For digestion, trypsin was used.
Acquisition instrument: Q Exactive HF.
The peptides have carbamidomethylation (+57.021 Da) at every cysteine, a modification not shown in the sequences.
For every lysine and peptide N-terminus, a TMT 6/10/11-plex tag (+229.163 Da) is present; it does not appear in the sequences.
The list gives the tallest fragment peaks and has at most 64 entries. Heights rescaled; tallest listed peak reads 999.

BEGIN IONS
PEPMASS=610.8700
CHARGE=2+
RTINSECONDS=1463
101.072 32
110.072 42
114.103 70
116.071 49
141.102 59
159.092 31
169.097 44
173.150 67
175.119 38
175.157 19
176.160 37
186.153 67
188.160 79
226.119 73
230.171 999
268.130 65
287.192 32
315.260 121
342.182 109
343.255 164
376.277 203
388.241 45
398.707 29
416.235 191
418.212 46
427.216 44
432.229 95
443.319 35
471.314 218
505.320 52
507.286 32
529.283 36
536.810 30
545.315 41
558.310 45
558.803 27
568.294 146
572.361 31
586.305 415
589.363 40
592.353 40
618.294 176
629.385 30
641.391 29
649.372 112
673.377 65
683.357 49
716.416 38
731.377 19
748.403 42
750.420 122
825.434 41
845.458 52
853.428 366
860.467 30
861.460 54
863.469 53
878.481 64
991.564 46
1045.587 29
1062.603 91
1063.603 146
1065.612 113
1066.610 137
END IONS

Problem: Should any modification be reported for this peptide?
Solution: None.

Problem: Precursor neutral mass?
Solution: Evaluating 2 × (m/z − 1.00728) gives 1219.725 Da.

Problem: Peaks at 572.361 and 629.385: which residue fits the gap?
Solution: The residue matching the gap of 57.024 is glycine (G), residue mass 57.021.

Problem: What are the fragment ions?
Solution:
ion	m/z
y1 +K	376.277
y2 +E	505.320
y3 +S	592.353
y4 +G	649.372
y5 +T	750.420
y6 +Q	878.481
b1 +L	343.255
b2 +Q	471.314
b3 +T	572.361
b4 +G	629.385
b5 +S	716.416
b6 +E	845.458
y6-18	860.467
y6-17	861.460
a1	315.260
a2	443.319
Imm-Q	101.072
intact tag	230.171

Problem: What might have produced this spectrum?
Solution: {"LQTGSEK": "99%"}

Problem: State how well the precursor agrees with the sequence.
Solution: The computed m/z is 610.8662; the error is therefore +6.3 ppm.